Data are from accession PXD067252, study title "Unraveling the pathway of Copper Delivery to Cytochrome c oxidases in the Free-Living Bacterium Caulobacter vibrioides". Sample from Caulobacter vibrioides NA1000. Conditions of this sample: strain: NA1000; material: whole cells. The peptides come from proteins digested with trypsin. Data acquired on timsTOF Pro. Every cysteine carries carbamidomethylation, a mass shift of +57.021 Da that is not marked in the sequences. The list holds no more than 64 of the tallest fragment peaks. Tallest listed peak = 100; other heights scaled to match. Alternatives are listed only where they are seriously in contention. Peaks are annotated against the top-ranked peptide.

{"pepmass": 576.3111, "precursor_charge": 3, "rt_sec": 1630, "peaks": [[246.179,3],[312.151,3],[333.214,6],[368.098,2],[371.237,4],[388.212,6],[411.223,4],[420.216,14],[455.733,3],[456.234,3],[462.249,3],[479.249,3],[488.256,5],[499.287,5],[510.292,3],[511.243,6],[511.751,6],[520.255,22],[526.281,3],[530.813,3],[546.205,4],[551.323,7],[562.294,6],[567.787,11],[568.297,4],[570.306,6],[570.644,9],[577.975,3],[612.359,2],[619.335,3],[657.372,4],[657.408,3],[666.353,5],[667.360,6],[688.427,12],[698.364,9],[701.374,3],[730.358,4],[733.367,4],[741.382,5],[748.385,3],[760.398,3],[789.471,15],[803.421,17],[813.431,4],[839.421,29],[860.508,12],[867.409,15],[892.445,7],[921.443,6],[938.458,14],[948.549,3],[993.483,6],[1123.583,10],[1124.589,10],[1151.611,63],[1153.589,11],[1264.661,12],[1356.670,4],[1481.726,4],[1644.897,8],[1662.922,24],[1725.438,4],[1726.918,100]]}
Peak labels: y(2) +VK (246.179); y(3) +S (333.214); y(4) +E (462.249); y(6) +IL (688.427); y(7) +T (789.471); y(8) +A (860.508); y(9)++ +H (499.287); y(12) +PM(ox)D (1356.670); y(14)++ +IR (813.431); b(3) +TIR (371.237); b(6) +PM(ox)D (730.358); b(7) +H (867.409); b(8) +A (938.458); b(9)++ +T (520.255); b(13) (1481.726); b(13)++ (741.382); y(13)-NH3++ (748.385); b(6)-CH4SO (666.353); b(9)-H2O++ (511.243); b(10)-H2O++ (567.787); a(7) (839.421); parent-H2O+++ (570.306); parent-NH3+++ (570.644); parent (1726.918)
Sequences that fit: {"TIRPM(ox)DHATILESVK": "99%"}
Theoretical neutral mass: 1725.9084 Da | Mass error: +1.8 ppm | Backbone bonds with an ion: 9 of 14 | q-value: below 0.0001 | Protein: Pyruvate dehydrogenase E1 component subunit beta (CCNA_01800, A0A0H3C950) | Position in protein: 362-376 | Neutral mass: 1725.911 Da